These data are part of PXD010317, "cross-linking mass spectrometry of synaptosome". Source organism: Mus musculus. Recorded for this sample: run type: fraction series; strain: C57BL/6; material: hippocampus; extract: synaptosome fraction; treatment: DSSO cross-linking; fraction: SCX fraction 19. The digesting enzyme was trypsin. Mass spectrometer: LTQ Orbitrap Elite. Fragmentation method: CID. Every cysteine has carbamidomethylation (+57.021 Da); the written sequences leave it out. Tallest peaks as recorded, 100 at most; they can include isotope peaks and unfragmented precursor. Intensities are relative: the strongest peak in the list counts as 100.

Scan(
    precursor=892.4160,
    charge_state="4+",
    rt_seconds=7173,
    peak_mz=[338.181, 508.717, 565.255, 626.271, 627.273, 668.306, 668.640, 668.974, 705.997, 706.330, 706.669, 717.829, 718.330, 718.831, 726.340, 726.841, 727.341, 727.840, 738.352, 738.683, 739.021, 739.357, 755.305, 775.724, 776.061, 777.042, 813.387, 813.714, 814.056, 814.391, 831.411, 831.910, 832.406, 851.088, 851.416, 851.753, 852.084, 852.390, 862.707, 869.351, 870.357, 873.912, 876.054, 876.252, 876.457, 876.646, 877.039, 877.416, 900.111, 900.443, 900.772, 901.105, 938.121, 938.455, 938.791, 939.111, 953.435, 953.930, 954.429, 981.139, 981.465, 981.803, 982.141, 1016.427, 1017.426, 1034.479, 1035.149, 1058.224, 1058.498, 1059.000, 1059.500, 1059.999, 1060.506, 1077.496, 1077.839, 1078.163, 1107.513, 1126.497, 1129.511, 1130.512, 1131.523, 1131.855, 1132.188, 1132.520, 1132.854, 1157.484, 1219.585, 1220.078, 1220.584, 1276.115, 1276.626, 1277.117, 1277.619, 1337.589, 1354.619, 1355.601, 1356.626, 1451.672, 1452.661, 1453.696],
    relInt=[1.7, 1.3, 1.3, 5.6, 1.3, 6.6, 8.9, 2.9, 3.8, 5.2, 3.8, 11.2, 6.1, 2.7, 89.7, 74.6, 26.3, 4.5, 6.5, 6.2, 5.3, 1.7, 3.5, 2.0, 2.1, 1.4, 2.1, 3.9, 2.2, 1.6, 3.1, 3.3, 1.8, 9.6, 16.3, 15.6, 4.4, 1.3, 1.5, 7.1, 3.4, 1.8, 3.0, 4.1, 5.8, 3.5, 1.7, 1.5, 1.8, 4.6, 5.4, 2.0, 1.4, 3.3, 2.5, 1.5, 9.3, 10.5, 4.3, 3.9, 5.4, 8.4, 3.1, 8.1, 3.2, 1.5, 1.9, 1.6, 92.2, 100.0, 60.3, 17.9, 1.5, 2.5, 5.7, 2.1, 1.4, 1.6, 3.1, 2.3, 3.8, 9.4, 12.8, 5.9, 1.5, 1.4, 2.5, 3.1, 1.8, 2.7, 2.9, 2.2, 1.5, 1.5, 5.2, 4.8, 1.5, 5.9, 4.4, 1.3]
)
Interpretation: WMRENVPEDSRPSTGYPLPPQIFNECQYR
Reliability: 99%
PTMs: only the fixed ones
Matched intensity: 90%
Bond coverage: 13 of 28
Organism: Mus musculus
Neutral mass: 3565.635 Da
Residues whose order the peaks leave open: W1-D9, S10-Y16, P20-Q21
Fragment assignments: [(338.181, "y2"), (508.717, "y7(2+)"), (565.255, "y8(2+)"), (626.271, "y4"), (627.273, "y4 isotope"), (668.306, "b17(3+)"), (668.640, "b17(3+) isotope"), (668.974, "b17(3+) 2nd isotope"), (705.997, "b18(3+)"), (706.330, "b18(3+) isotope"), (706.669, "b18(3+) 2nd isotope"), (717.829, "y11-NH3(2+)"), (718.330, "y11-NH3(2+) isotope"), (718.831, "y11-NH3(2+) 2nd isotope"), (726.340, "y11(2+)"), (726.841, "y11(2+) isotope"), (727.341, "y11(2+) 2nd isotope"), (727.840, "y11(2+) 3rd isotope"), (738.352, "b19(3+)"), (738.683, "b19(3+) isotope"), (739.021, "b19(3+) 2nd isotope"), (739.357, "b19(3+) 3rd isotope"), (755.305, "y5"), (813.387, "b21(3+)"), (813.714, "b21(3+) isotope"), (831.411, "y13(2+)"), (831.910, "y13(2+) isotope"), (832.406, "y13(2+) 2nd isotope"), (851.088, "b22(3+)"), (851.416, "b22(3+) isotope"), (851.753, "b22(3+) 2nd isotope"), (852.084, "b22(3+) 3rd isotope"), (869.351, "y6"), (870.357, "y6 isotope"), (900.111, "b23(3+)"), (900.443, "b23(3+) isotope"), (900.772, "b23(3+) 2nd isotope"), (901.105, "b23(3+) 3rd isotope"), (938.121, "b24(3+)"), (938.455, "b24(3+) isotope"), (938.791, "b24(3+) 2nd isotope"), (953.435, "b16(2+)"), (953.930, "b16(2+) isotope"), (954.429, "b16(2+) 2nd isotope"), (981.139, "b25(3+)"), (1016.427, "y7"), (1017.426, "y7 isotope"), (1034.479, "b26(3+)"), (1058.498, "b18(2+)"), (1059.000, "b18(2+) isotope"), (1059.500, "b18(2+) 2nd isotope"), (1059.999, "b18(2+) 3rd isotope"), (1129.511, "y8"), (1130.512, "y8 isotope"), (1131.523, "b28(3+)"), (1131.855, "b28(3+) isotope"), (1132.188, "b28(3+) 2nd isotope"), (1132.520, "b28(3+) 3rd isotope"), (1157.484, "b9"), (1219.585, "b21(2+)"), (1220.078, "b21(2+) isotope"), (1220.584, "b21(2+) 2nd isotope"), (1276.115, "b22(2+)"), (1276.626, "b22(2+) isotope"), (1277.117, "b22(2+) 2nd isotope"), (1277.619, "b22(2+) 3rd isotope"), (1337.589, "y10-NH3"), (1354.619, "y10"), (1451.672, "y11")]